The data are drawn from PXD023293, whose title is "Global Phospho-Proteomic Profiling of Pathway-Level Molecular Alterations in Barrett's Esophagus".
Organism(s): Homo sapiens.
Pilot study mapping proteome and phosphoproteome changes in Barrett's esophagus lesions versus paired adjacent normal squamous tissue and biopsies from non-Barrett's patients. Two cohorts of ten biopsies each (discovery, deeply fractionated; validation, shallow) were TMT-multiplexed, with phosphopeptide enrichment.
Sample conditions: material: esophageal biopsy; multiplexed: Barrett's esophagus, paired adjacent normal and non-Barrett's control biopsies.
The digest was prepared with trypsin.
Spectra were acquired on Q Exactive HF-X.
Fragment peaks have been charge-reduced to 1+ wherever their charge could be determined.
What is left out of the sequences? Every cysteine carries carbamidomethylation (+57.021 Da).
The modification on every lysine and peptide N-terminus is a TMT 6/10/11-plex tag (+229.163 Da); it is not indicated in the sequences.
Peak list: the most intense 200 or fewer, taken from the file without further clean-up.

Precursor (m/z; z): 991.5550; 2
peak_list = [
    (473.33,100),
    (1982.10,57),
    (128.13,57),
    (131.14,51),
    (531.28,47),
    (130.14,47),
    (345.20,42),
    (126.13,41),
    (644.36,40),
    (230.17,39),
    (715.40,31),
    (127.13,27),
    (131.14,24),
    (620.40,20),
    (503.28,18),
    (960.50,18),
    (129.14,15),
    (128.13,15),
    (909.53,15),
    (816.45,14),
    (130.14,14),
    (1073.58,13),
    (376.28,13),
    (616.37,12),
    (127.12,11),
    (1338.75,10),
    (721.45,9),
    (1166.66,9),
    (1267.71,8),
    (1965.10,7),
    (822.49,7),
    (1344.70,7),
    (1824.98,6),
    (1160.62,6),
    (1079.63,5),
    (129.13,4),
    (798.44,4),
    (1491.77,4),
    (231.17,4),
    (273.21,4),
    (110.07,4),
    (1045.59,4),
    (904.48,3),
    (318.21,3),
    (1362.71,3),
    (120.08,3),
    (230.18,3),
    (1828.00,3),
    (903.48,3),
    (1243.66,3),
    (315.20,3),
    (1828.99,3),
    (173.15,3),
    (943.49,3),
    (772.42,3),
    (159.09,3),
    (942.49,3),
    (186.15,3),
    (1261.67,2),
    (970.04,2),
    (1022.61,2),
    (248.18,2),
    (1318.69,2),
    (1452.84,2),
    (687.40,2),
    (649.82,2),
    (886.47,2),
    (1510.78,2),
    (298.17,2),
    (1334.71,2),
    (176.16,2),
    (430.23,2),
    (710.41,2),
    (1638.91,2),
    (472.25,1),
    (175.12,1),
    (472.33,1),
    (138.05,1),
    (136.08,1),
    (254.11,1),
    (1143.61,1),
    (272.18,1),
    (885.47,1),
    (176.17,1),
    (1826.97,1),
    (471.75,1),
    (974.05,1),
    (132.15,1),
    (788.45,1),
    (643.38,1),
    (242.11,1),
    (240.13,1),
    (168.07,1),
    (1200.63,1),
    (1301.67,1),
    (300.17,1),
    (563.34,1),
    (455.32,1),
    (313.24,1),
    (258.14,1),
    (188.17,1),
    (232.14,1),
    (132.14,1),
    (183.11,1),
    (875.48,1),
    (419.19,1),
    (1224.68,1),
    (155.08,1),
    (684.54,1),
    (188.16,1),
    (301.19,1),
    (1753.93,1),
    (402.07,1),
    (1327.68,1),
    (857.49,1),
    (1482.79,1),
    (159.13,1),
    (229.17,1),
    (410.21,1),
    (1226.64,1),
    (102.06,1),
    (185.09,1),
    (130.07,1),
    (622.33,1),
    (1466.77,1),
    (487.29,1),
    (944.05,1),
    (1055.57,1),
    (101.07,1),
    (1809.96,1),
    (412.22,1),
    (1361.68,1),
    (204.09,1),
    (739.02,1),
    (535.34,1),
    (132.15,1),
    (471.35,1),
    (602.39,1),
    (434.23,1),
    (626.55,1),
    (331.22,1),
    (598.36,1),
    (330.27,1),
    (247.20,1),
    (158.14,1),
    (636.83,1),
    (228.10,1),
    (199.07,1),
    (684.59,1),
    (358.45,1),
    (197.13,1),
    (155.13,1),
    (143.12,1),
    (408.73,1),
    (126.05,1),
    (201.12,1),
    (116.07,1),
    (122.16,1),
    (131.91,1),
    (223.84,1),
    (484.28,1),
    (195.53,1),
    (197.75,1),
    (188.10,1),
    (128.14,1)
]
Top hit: DWIATSGISTTFPK
Conf.: very high
Lower-ranked matches: none close
Share of listed intensity explained: 88%
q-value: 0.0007
Protein's organism: Homo sapiens
Stretches of unproven order: none
Peak annotations:
ion	m/z
y2	473.33
parent	1982.10
reporter ion	128.13
reporter ion	131.14
b2	531.28
reporter ion	130.14
b1	345.20
reporter ion	126.13
b3	644.36
cleaved tag	230.17
b4	715.40
reporter ion	127.13
reporter ion	131.14
y3	620.40
a2	503.28
b7	960.50
reporter ion	129.14
reporter ion	128.13
y6	909.53
b5	816.45
reporter ion	130.14
b8	1073.58
y1	376.28
a3	616.37
reporter ion	127.12
y11	1338.75
y4	721.45
y9	1166.66
y10	1267.71
y5	822.49
b11-H2O	1344.70
b9	1160.62
y8	1079.63
reporter ion	129.13
b5-H2O	798.44
b12-H2O	1491.77
cleaved tag isotope	231.17
a8	1045.59
b6 isotope	904.48
b11	1362.71
immonium F	120.08
b6	903.48
b10-H2O	1243.66
b7-H2O isotope	943.49
immonium W	159.09
b7-H2O	942.49
b10	1261.67
y7	1022.61
a4	687.40
a11	1334.71
int WI-CO	272.18
b6-H2O	885.47
reporter ion isotope	132.15
a5	788.45
int SGI-H2O	240.13
int WI	300.17
y2-H2O	455.32
int SGI	258.14
reporter ion isotope	132.14
int IS-H2O	183.11
a6	875.48
b8-H2O	1055.57
y3-H2O	602.39
int IS	201.12
reporter ion	128.14